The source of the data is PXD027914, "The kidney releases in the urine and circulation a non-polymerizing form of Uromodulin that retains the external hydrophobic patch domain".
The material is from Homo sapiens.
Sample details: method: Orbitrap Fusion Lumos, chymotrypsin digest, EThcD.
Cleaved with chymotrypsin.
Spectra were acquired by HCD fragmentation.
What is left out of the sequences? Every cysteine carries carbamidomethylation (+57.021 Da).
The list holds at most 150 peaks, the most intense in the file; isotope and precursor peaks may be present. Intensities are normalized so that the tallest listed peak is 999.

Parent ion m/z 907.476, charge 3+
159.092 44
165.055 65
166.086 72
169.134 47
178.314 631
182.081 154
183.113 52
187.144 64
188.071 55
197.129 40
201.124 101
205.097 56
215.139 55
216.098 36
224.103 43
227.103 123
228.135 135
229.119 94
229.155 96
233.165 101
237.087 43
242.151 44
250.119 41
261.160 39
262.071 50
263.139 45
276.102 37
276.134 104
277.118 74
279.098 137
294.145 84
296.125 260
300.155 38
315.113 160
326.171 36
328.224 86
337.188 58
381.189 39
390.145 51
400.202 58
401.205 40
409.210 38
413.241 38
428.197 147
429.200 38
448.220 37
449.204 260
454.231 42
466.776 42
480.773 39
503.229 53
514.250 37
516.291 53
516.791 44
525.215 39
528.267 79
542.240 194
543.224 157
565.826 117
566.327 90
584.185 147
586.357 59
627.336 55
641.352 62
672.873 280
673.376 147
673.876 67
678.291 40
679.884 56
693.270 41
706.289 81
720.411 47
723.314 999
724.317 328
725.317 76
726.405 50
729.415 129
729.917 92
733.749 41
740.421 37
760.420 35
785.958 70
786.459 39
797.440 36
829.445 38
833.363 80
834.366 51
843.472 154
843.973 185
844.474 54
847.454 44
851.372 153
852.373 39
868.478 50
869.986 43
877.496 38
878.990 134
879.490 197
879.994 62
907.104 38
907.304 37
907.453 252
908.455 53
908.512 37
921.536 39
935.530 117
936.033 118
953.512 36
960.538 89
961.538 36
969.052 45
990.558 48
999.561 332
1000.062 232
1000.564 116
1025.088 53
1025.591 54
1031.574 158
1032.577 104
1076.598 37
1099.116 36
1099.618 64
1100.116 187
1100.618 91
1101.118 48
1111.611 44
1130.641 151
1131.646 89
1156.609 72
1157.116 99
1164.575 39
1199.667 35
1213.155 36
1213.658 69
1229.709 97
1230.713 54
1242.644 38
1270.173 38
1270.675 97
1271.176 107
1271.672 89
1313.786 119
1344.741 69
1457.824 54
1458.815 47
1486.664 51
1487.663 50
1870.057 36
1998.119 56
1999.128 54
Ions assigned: 182.081 is y1 +Y, 296.125 is y2 +N, 409.210 is y3 +I, 723.314 is y6 +PGC, 851.372 is y7 +Q, 586.357 is b5, 760.420 is b7 +SS, 847.454 is b8 +S, 960.538 is b9 +L, 480.773 is b9^2, 1031.574 is b10 +A, 516.291 is b10^2, 1130.641 is b11 +V, 565.826 is b11^2, 1229.709 is b12 +V, 1344.741 is b13 +D, 672.873 is b13^2, 1457.824 is b14 +L, 729.415 is b14^2, 785.958 is b15^2 +I, 843.472 is b16^2 +D, 878.990 is b17^2 +A, 1870.057 is b18 +I, 935.530 is b18^2, 1998.119 is b19 +Q, 999.561 is b19^2, 1076.598 is b21^2 +PG, 1156.609 is b22^2 +C, 1213.155 is b23^2 +I, 1270.173 is b24^2 +N, 279.098 is y2-NH3, 706.289 is y6-NH3, 227.103 is b2-NH3, 228.135 is b4-H2O^2, 829.445 is b8-H2O, 720.411 is b14-H2O^2, 869.986 is b17-H2O^2, 990.558 is b19-H2O^2, 183.113 is int IS-H2O, 187.144 is int TI-CO, 197.129 is int TI-H2O, 201.124 is int IS, 215.139 is int TI, 229.119 is int DL, 242.151 is int IQ, 300.155 is int IDA, 315.113 is int PGC, 413.241 is int LIDA, 428.197 is int PGCI, 542.240 is int PGCIN, 429.200 is int PGCI 13C, 516.791 is b10^2 13C, 566.327 is b11^2 13C, 673.376 is b13^2 13C, 673.876 is b13^2 13C2, 724.317 is y6 13C, 725.317 is y6 13C2, 729.917 is b14^2 13C, 786.459 is b15^2 13C, 843.973 is b16^2 13C, 844.474 is b16^2 13C2, 852.373 is y7 13C, 879.490 is b17^2 13C, 879.994 is b17^2 13C2, 936.033 is b18^2 13C, 961.538 is b9 13C, 1000.062 is b19^2 13C, 1000.564 is b19^2 13C2, 1032.577 is b10 13C, 1131.646 is b11 13C, 1157.116 is b22^2 13C, 1213.658 is b23^2 13C, 1230.713 is b12 13C, 1270.675 is b24^2 13C, 1271.176 is b24^2 13C2, 1271.672 is b24^2 13C3, 1458.815 is b14 13C, 1999.128 is b19 13C
Match: KDKTISSSLAVVDLIDAIQPGCINY
P(correct): 99%
PTMs: only the fixed ones; Chemical formula: C119H198N30O40S; Matched intensity: 62%; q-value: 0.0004; Protein's organism: Homo sapiens; Neutral mass: 2719.406 Da; Order taken from the database: K1-I5, P20-G21